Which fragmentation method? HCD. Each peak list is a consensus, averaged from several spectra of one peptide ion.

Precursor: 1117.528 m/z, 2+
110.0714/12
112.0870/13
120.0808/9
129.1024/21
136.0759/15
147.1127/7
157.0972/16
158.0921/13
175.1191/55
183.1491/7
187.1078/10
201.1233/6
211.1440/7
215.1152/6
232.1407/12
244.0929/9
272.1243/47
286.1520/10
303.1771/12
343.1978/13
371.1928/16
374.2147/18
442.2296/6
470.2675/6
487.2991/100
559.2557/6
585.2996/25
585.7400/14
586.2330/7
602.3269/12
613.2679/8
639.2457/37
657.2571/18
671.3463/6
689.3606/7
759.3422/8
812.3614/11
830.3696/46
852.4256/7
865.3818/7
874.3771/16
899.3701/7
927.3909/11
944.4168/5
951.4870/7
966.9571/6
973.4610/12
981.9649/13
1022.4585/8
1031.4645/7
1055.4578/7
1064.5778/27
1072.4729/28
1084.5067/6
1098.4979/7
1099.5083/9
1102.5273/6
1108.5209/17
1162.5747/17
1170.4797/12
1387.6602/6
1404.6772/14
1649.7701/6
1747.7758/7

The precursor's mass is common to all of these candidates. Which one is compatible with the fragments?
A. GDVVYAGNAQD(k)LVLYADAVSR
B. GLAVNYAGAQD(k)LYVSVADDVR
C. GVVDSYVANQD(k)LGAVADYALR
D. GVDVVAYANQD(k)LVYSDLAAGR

(D)
Ion matches (b and y): 6 for A, 3 for B, 3 for C and 17 for D.

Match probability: 99%
Peaks accounted for: 175.1191 y1 +R; 232.1407 y2 +G; 303.1771 y3 +A; 374.2147 y4 +A; 487.2991 y5 +L; 602.3269 y6 +D; 689.3606 y7 +S; 852.4256 y8 +Y; 951.4870 y9 +V; 1064.5778 y10 +L; 981.9649 y18^2; 157.0972 b2 +GV; 272.1243 b3 +D; 371.1928 b4 +V; 470.2675 b5 +V; 1170.4797 b11; 1747.7758 b16; 158.0921 y1-NH3; 215.1152 y2-NH3; 286.1520 y3-NH3; 585.2996 y6-NH3; 671.3463 y7-H2O; 874.3771 y16-NH3^2; 973.4610 y18-NH3^2; 129.1024 a2; 343.1978 a4; 1108.5209 prec-H2O^2; 112.0870 imm(R-NH3); 136.0759 imm(Y)